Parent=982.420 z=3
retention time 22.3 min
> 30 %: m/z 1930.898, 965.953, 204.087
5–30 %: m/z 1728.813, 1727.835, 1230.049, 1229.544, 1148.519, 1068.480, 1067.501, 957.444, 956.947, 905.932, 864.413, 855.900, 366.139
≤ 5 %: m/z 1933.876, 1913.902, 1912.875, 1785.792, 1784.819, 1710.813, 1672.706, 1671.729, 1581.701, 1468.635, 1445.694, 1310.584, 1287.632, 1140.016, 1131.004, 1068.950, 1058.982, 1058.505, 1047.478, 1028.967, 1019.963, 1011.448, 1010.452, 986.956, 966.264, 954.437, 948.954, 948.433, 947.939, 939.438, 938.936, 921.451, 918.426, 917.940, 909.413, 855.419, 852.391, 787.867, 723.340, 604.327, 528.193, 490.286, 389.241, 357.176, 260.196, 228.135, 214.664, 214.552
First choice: LNEEGTTQHN[Glycan:HexNAc2Hex5]NTEIK via the M+1 peak [90%]
Modifications: an N-glycan of composition HexNAc2Hex5 on N10
Cleavages seen: 9 of 14
Precursor neutral mass: 2944.238 Da (M+1 peak)
Residues whose order the peaks leave open: L1-N2, E4-Q8
Fragment assignments:
204.087  HexNAc
228.135  b_2
260.196  y_2
357.176  b_3
366.139  HexHexNAc
389.241  y_3
490.286  y_4
528.193  Hex2HexNAc
604.327  y_5
855.419  y_7
864.413  Y0²⁺
965.953  Y1²⁺
1010.452  b_9
1011.448  b_9 iso1
1067.501  y_9-NH3
1148.519  Y3²⁺
1229.544  Y4²⁺
1230.049  Y4²⁺ iso1
1310.584  Y5²⁺
1468.635  b_13
1581.701  b_14
1727.835  Y0
1930.898  Y1

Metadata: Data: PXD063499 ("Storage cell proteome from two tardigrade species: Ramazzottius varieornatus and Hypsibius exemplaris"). Species listed for the study: Ramazzottius varieornatus and Hypsibius exemplaris. Sample conditions: material: storage cells; treatment: starved 48 h. The enzyme used for digestion was trypsin. These are HCD spectra acquired on Orbitrap Exploris 480.